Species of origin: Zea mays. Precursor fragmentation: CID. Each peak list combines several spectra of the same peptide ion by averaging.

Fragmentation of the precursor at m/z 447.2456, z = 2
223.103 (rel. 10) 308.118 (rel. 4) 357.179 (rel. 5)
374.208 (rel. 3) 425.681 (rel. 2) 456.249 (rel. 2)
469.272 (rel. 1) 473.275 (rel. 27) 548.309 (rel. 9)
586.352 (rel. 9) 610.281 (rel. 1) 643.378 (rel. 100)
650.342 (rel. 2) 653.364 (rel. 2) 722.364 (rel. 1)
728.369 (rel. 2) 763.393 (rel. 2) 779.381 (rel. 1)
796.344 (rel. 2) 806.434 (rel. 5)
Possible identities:
* SYGIVQAR, probability 99%
Elemental formula: C39H64N12O12; Calculated mass: 892.4767 Da; Intensity explained: 86%; Order taken from the database: Q6-R8
Peak assignments:
m/z 223.103: a2
m/z 308.118: b3
m/z 357.179: y3-NH3
m/z 374.208: y3
m/z 456.249: y4-NH3
m/z 473.275: y4
m/z 586.352: y5
m/z 643.378: y6
m/z 806.434: y7